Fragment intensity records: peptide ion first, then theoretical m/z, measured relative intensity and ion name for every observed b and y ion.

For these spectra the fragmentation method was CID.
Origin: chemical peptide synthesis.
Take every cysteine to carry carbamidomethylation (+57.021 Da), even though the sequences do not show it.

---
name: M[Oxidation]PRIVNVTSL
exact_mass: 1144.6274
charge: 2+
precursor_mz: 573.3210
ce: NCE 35
peak_list:
  219.134: 37  # y2+
  245.095: 3  # b2+
  307.178: 1  # b5++
  320.182: 36  # y3+
  364.200: 5  # b6++
  401.197: 3  # b3+
  413.734: 24  # b7++
  419.250: 7  # y4+
  451.277: 3  # y8++
  464.258: 56  # b8++
  499.803: 28  # y9++
  507.774: 82  # b9++
  514.281: 6  # b4+
  533.293: 16  # y5+
  613.349: 26  # b5+
  632.361: 3  # y6+
  727.392: 21  # b6+
  745.445: 1  # y7+
  826.460: 100  # b7+
  901.547: 4  # y8+
  927.508: 85  # b8+
  998.599: 1  # y9+
  1014.540: 7  # b9+

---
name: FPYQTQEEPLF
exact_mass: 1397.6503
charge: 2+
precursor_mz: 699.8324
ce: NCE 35
peak_list:
  245.128: 2  # b2+
  279.170: 8  # y2+
  376.223: 64  # y3+
  408.192: 5  # b3+
  505.266: 12  # y4+
  536.250: 6  # b4+
  634.308: 13  # y5+
  637.298: 13  # b5+
  762.367: 8  # y6+
  765.357: 12  # b6+
  863.415: 6  # y7+
  894.399: 20  # b7+
  991.473: 4  # y8+
  1023.442: 100  # b8+
  1120.495: 5  # b9+
  1154.536: 1  # y9+
  1233.579: 23  # b10+
  1251.589: 1  # y10+

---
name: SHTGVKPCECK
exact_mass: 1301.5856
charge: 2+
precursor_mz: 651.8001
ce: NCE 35
peak_list:
  225.098: 54  # b2+
  307.143: 31  # y2+
  326.146: 21  # b3+
  347.138: 1  # y5++
  354.195: 1  # b7++
  383.167: 6  # b4+
  434.211: 1  # b8++
  436.186: 9  # y3+
  482.236: 46  # b5+
  489.231: 3  # y8++
  498.732: 3  # b9++
  539.755: 48  # y9++
  578.747: 31  # b10++
  596.217: 4  # y4+
  608.284: 18  # y10++
  610.331: 29  # b6+
  693.269: 99  # y5+
  707.383: 1  # b7+
  821.364: 62  # y6+
  867.414: 4  # b8+
  920.433: 9  # y7+
  977.454: 100  # y8+
  996.457: 48  # b9+
  1078.502: 89  # y9+
  1156.487: 10  # b10+
  1215.561: 1  # y10+

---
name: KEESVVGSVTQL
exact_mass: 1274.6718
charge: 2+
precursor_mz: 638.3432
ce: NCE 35
peak_list:
  258.145: 2  # b2+
  260.160: 10  # y2+
  336.682: 1  # b6++
  361.208: 23  # y3+
  365.193: 1  # b7++
  387.187: 3  # b3+
  408.709: 1  # b8++
  458.243: 2  # b9++
  460.277: 10  # y4+
  474.219: 5  # b4+
  508.767: 9  # b10++
  547.309: 7  # y5+
  572.796: 44  # b11++
  573.288: 69  # b5+
  604.330: 61  # y6+
  672.356: 100  # b6+
  703.398: 46  # y7+
  729.378: 11  # b7+
  802.467: 3  # y8+
  816.410: 21  # b8+
  889.499: 4  # y9+
  915.478: 49  # b9+
  1016.526: 26  # b10+
  1018.542: 2  # y10+
  1144.584: 3  # b11+
  1147.584: 1  # y11+

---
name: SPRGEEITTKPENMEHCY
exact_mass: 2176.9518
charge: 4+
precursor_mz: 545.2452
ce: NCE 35
peak_list:
  171.100: 1  # b3++
  182.081: 2  # y1+
  185.092: 1  # b2+
  199.611: 1  # b4++
  240.089: 1  # y3++
  264.132: 2  # b5++
  304.610: 1  # y4++
  328.654: 12  # b6++
  341.193: 1  # b3+
  342.112: 4  # y2+
  367.196: 1  # b10+++
  370.131: 2  # y5++
  385.196: 29  # b7++
  398.215: 1  # b4+
  399.547: 1  # b11+++
  427.152: 7  # y6++
  435.719: 11  # b8++
  436.850: 5  # y10+++
  470.532: 23  # y11+++
  479.171: 4  # y3+
  480.576: 2  # b13+++
  486.243: 1  # b9++
  491.673: 6  # y7++
  508.227: 14  # y12+++
  524.256: 2  # b14+++
  527.257: 8  # b5+
  540.200: 1  # y8++
  550.291: 1  # b10++
  567.270: 1  # b15+++
  594.255: 1  # y14+++
  598.817: 1  # b11++
  604.247: 6  # y9++
  608.213: 8  # y4+
  612.956: 4  # b16+++
  613.263: 4  # y15+++
  654.771: 30  # y10++
  656.300: 42  # b6+
  663.338: 2  # b12++
  665.296: 3  # y16+++
  666.300: 6  # b17+++
  697.647: 7  # y17+++
  705.295: 100  # y11++
  720.360: 8  # b13++
  739.254: 5  # y5+
  761.837: 21  # y12++
  769.384: 11  # b7+
  785.880: 1  # b14++
  826.358: 2  # y13++
  850.401: 1  # b15++
  853.297: 1  # y6+
  870.432: 1  # b8+
  919.390: 1  # y15++
  971.479: 1  # b9+
  982.339: 1  # y7+
  997.441: 1  # y16++
  1079.392: 3  # y8+
  1207.487: 1  # y9+
  1308.535: 1  # y10+

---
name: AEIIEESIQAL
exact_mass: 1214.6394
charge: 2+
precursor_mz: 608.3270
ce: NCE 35
peak_list:
  201.087: 22  # b2+
  203.139: 14  # y2+
  314.171: 23  # b3+
  331.198: 19  # y3+
  427.255: 19  # b4+
  444.282: 10  # y4+
  531.314: 100  # y5+
  556.298: 43  # b5+
  660.356: 38  # y6+
  685.340: 99  # b6+
  772.372: 19  # b7+
  789.399: 33  # y7+
  885.456: 24  # b8+
  902.483: 3  # y8+
  1013.515: 25  # b9+
  1015.567: 21  # y9+
  1084.552: 24  # b10+

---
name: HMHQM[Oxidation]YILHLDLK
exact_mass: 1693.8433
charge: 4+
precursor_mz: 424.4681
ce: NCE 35
peak_list:
  135.057: 1  # b2++
  136.060: 1  # b3+++
  147.113: 1  # y1+
  188.116: 1  # y3++
  209.127: 1  # y5+++
  260.197: 15  # y2+
  269.107: 1  # b2+
  282.112: 1  # b6+++
  284.516: 1  # y7+++
  313.187: 1  # y5++
  341.133: 2  # b5++
  369.729: 1  # y6++
  375.224: 1  # y3+
  403.188: 5  # b9+++
  406.166: 100  # b3+
  430.569: 1  # y10+++
  440.883: 1  # b10+++
  476.255: 1  # y11+++
  479.207: 64  # b7++
  479.225: 64  # b11+++
  488.308: 3  # y4+
  507.803: 3  # y8++
  516.920: 2  # b12+++
  519.935: 1  # y12+++
  534.224: 1  # b4+
  535.749: 2  # b8++
  581.320: 1  # y9++
  604.279: 1  # b9++
  625.367: 1  # y5+
  645.350: 1  # y10++
  660.821: 1  # b10++
  681.260: 1  # b5+
  718.334: 1  # b11++
  738.451: 1  # y6+
  844.323: 1  # b6+
  851.535: 1  # y7+
  957.407: 1  # b7+
  1014.598: 1  # y8+
  1070.491: 1  # b8+

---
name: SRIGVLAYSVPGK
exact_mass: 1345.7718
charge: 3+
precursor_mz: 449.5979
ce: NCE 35
peak_list:
  147.113: 1  # y1+
  151.097: 1  # y3++
  179.116: 1  # b3++
  200.631: 1  # y4++
  204.134: 1  # y2+
  244.140: 2  # b2+
  244.147: 2  # y5++
  257.161: 3  # b5++
  301.187: 43  # y3+
  313.703: 34  # b6++
  325.679: 72  # y6++
  349.221: 94  # b7++
  357.224: 2  # b3+
  361.198: 39  # y7++
  400.255: 31  # y4+
  414.246: 2  # b4+
  417.740: 26  # y8++
  430.753: 68  # b8++
  467.274: 1  # y9++
  474.269: 33  # b9++
  487.287: 92  # y5+
  495.785: 1  # y10++
  513.314: 28  # b5+
  523.803: 12  # b10++
  552.327: 1  # y11++
  572.330: 7  # b11++
  626.398: 41  # b6+
  630.377: 1  # y12++
  650.351: 100  # y6+
  697.436: 41  # b7+
  721.388: 30  # y7+
  834.472: 2  # y8+
  860.499: 1  # b8+
  933.540: 1  # y9+
  947.531: 1  # b9+
  1046.599: 1  # b10+
  1143.652: 1  # b11+

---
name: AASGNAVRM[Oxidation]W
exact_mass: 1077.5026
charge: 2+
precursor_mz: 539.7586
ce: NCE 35
peak_list:
  205.097: 10  # y1+
  230.114: 3  # b3+
  287.135: 1  # b4+
  352.133: 18  # y2+
  364.196: 1  # b8++
  396.695: 3  # y6++
  401.178: 6  # b5+
  425.205: 3  # y7++
  437.714: 15  # b9++
  468.721: 56  # y8++
  472.215: 12  # b6+
  504.240: 7  # y9++
  508.234: 100  # y3+
  571.283: 11  # b7+
  607.302: 40  # y4+
  678.339: 18  # y5+
  727.385: 22  # b8+
  792.382: 8  # y6+
  849.404: 9  # y7+
  874.420: 19  # b9+
  936.436: 10  # y8+
  1007.473: 1  # y9+

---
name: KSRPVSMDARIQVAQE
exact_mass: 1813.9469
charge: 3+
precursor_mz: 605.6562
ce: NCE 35
peak_list:
  216.134: 1  # b2+
  235.148: 1  # b4++
  276.119: 4  # y2+
  328.198: 1  # b6++
  347.156: 4  # y3+
  372.235: 1  # b3+
  393.718: 1  # b7++
  422.238: 1  # y7++
  446.225: 4  # y4+
  451.232: 7  # b8++
  469.288: 2  # b4+
  486.750: 2  # b9++
  515.270: 2  # y9++
  568.357: 4  # b5+
  574.283: 5  # y5+
  580.790: 1  # y10++
  621.343: 4  # b11++
  624.306: 1  # y11++
  655.389: 1  # b6+
  685.372: 23  # b12++
  687.367: 2  # y6+
  722.367: 2  # y13++
  734.906: 34  # b13++
  770.425: 93  # b14++
  786.429: 4  # b7+
  800.417: 2  # y14++
  834.454: 100  # b15++
  843.468: 12  # y7+
  843.933: 22  # y15++
  901.456: 3  # b8+
  914.505: 3  # y8+
  972.493: 1  # b9+
  1029.532: 1  # y9+

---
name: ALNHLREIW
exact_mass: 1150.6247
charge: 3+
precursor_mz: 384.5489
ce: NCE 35
peak_list:
  185.128: 9  # b2+
  205.097: 21  # y1+
  218.619: 1  # b4++
  299.171: 18  # b3+
  302.166: 6  # y4++
  318.181: 2  # y2+
  353.211: 2  # b6++
  358.708: 1  # y5++
  417.733: 13  # b7++
  427.238: 1  # y6++
  436.230: 1  # b4+
  447.224: 1  # y3+
  474.275: 83  # b8++
  484.259: 100  # y7++
  540.801: 20  # y8++
  549.314: 1  # b5+
  603.325: 2  # y4+
  716.409: 1  # y5+
  834.458: 1  # b7+
  853.468: 1  # y6+

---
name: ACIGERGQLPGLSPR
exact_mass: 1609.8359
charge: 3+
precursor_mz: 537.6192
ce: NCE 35
peak_list:
  175.119: 5  # y1+
  180.106: 1  # y3++
  232.075: 15  # b2+
  265.158: 1  # y5++
  272.172: 3  # y2+
  313.685: 87  # y6++
  344.166: 1  # b6++
  345.159: 12  # b3+
  359.204: 7  # y3+
  370.227: 13  # y7++
  372.677: 1  # b7++
  402.181: 4  # b4+
  434.256: 2  # y8++
  436.706: 14  # b8++
  462.767: 4  # y9++
  472.288: 9  # y4+
  493.248: 98  # b9++
  529.309: 31  # y5+
  531.223: 9  # b5+
  570.285: 5  # b11++
  605.339: 6  # y11++
  626.362: 98  # y6+
  633.849: 52  # y12++
  670.343: 3  # b13++
  687.324: 4  # b6+
  690.391: 100  # y13++
  718.869: 3  # b14++
  739.446: 5  # y7+
  744.346: 1  # b7+
  770.407: 1  # y14++
  867.505: 1  # y8+
  872.404: 9  # b8+
  924.526: 1  # y9+
  985.488: 38  # b9+
  1080.627: 1  # y10+
  1139.563: 1  # b11+
  1266.691: 1  # y12+

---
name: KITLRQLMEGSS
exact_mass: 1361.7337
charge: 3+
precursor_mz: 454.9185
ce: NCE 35
peak_list:
  172.121: 1  # b3++
  193.082: 2  # y2+
  242.186: 1  # b2+
  250.103: 2  # y3+
  306.713: 1  # b5++
  343.234: 2  # b3+
  379.146: 4  # y4+
  427.285: 20  # b7++
  456.318: 1  # b4+
  492.805: 15  # b8++
  510.186: 2  # y5+
  557.326: 18  # b9++
  561.285: 2  # y10++
  585.837: 27  # b10++
  612.419: 1  # b5+
  617.827: 4  # y11++
  623.271: 1  # y6+
  629.353: 100  # b11++
  740.478: 1  # b6+
  751.329: 1  # y7+
  853.562: 1  # b7+
  907.430: 1  # y8+
  984.602: 1  # b8+
  1113.645: 1  # b9+

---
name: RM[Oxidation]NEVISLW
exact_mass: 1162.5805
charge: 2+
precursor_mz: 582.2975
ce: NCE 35
peak_list:
  205.097: 43  # y1+
  274.118: 1  # b4++
  304.144: 1  # b2+
  318.181: 15  # y2+
  323.652: 2  # b5++
  380.195: 2  # b6++
  405.213: 21  # y3+
  418.187: 1  # b3+
  423.711: 10  # b7++
  480.253: 36  # b8++
  518.297: 14  # y4+
  547.229: 5  # b4+
  617.366: 2  # y5+
  646.298: 17  # b5+
  746.408: 1  # y6+
  759.382: 60  # b6+
  846.414: 24  # b7+
  860.451: 1  # y7+
  959.498: 100  # b8+
  1007.487: 1  # y8+